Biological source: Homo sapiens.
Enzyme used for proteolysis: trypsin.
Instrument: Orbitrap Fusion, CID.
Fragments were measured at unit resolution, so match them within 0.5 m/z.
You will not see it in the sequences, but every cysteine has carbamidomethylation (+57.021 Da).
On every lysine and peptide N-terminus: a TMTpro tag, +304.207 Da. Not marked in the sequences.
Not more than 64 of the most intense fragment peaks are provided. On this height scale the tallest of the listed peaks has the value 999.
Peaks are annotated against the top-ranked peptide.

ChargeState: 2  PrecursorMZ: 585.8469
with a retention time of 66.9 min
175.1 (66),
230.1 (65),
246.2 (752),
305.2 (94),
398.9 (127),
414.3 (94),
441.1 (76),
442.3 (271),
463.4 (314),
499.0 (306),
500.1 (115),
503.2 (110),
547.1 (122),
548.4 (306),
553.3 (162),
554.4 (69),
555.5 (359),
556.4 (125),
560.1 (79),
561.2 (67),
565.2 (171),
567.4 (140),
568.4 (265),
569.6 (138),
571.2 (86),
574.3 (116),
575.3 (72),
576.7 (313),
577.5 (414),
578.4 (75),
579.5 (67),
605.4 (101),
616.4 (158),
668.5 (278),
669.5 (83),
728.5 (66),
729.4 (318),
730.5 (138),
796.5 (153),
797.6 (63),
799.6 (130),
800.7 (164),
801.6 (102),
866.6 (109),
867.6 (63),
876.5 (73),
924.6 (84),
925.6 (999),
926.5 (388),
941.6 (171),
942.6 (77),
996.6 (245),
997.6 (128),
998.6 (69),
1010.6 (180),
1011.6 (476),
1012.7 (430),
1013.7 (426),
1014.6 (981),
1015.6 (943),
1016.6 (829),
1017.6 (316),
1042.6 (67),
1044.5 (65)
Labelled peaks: 175.1 = y1 +R | 246.2 = y2 +A | 503.2 = y4 +QE | 616.4 = y5 +L | 729.4 = y6 +L | 442.3 = b1 +H | 555.5 = b2 +L | 668.5 = b3 +L | 796.5 = b4 +Q | 398.9 = b4++ | 925.6 = b5 +E | 463.4 = b5++ | 996.6 = b6 +A | 499.0 = b6++ | 414.3 = a1 | 576.7 = prec-H2O++ | 556.4 = b2 isotope | 669.5 = b3 isotope | 730.5 = y6 isotope | 797.6 = b4 isotope | 926.5 = b5 isotope | 997.6 = b6 isotope
Proposed sequence: HLLQEAR (98%)
Modifications: only the fixed ones
Formula: C45[13C]7H88N14[15N]2O14
Monoisotopic mass: 1169.6841 Da
Error: -4.2 ppm
Share of listed intensity explained: 40%
Taxon: Homo sapiens
Precursor neutral mass: 1169.679 Da
Residues whose order the peaks leave open: none